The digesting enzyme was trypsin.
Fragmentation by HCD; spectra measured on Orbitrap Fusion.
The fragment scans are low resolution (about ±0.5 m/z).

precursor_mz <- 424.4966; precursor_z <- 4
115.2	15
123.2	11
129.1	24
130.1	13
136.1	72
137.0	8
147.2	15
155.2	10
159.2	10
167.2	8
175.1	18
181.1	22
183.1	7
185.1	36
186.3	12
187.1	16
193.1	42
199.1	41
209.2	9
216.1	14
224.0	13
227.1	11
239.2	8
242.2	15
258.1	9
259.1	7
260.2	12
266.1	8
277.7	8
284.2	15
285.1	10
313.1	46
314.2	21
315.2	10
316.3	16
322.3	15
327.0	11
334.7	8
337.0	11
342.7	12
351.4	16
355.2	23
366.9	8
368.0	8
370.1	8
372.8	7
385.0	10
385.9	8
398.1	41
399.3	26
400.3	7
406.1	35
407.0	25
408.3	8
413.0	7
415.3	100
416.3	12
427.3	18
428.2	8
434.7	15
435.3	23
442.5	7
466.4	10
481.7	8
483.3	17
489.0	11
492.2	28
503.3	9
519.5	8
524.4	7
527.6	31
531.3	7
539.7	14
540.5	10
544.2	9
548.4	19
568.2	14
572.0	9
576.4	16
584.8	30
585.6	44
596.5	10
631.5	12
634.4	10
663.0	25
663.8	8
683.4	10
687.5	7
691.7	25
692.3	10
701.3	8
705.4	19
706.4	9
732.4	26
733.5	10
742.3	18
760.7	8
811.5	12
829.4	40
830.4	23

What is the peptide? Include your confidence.
VLTGGVDANALQRPKR 99%

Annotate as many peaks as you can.
y1 = 175.1 | y9 2+ = 527.6 | y10 2+ = 584.8 | y11 2+ = 634.4 | y12 2+ = 663.0 | y12 3+ = 442.5 | y13 2+ = 691.7 | a2 = 185.1

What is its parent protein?
Transcription termination factor Rho (rho, A0A2N9AUW6), residues 353 to 368.

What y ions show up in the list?
y1, y9, y10, y11, y12 and y13.

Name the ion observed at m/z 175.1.
m/z 175.1 corresponds to y1, i.e. the last residue (R), charge 1+.

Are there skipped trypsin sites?
The missed-cleavage count is 1, with no cut after K15.